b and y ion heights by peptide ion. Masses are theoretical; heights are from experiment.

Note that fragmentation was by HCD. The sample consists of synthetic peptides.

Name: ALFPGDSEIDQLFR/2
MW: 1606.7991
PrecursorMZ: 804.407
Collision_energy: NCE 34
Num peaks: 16
175.12 359 y1
185.13 369 b2
322.19 107 y2
332.20 30 b3
435.27 60 y3
563.33 281 y4
638.81 621 y11++
678.36 247 y5
712.35 75 y12++
791.44 202 y6
920.48 131 y7
1007.52 462 y8
1122.54 197 y9
1179.56 533 y10
1276.62 999 y11
1423.69 55 y12

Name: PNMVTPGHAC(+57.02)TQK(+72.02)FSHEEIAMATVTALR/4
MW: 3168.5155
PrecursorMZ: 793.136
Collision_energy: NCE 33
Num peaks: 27
175.12 280 y1
212.10 999 b2
343.14 406 b3
359.24 72 y3
417.70 126 b8++
442.21 133 b4
460.29 343 y4
543.26 47 b5
559.36 224 y5
660.40 458 y6
721.38 92 y13++
731.44 564 y7
746.34 46 b19+++
834.39 71 b8
838.43 58 y15++
844.08 77 y22+++
862.48 530 y8
933.52 783 y9
938.49 63 y16++
1046.60 256 y10
1053.04 122 y18++
1175.65 461 y11
1265.61 64 y22++
1304.69 285 y12
1441.75 81 y13
1528.78 71 y14
1675.85 61 y15

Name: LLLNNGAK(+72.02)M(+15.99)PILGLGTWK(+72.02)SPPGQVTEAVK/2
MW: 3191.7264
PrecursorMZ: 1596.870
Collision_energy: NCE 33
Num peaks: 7
547.31 102 y5
646.38 90 y6
831.46 100 y8
928.51 127 y9
1025.56 999 y10
1112.59 275 y11
1312.71 107 y12

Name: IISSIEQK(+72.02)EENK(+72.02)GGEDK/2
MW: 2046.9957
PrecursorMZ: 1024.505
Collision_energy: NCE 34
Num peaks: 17
147.11 241 y1
227.18 834 b2
262.14 329 y2
314.21 310 b3
401.24 219 b4
448.20 103 y4
505.23 999 y5
705.34 541 y6
819.38 587 y7
948.43 671 y8
1077.47 880 y9
1277.59 749 y10
1405.64 344 y11
1534.69 620 y12
1647.77 222 y13
1734.80 145 y14
1821.83 245 y15

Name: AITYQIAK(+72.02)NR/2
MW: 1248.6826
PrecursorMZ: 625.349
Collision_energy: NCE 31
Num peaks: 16
175.12 696 y1
185.13 678 b2
286.18 350 b3
289.16 211 y2
401.23 84 y6++
482.76 4 y7++
489.28 240 y3
533.29 35 y8++
560.32 965 y4
577.30 28 b5
673.40 916 y5
690.38 28 b6
801.46 999 y6
961.54 9 b8
964.52 479 y7
1065.57 672 y8

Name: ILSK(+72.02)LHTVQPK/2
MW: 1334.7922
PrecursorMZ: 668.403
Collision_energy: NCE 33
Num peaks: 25
147.11 135 y1
227.18 355 b2
244.17 999 y2
314.21 74 b3
355.20 181 y6++
372.22 100 y3
411.75 22 y7++
433.26 18 b7++
471.29 113 y4
511.80 120 y8++
514.32 143 b4
546.82 50 b9++
555.32 585 y9++
572.34 303 y5
611.86 362 y10++
627.41 47 b5
709.40 597 y6
764.47 109 b6
822.48 376 y7
865.51 118 b7
964.58 154 b8
1022.60 139 y8
1092.64 381 b9
1109.63 827 y9
1222.72 95 y10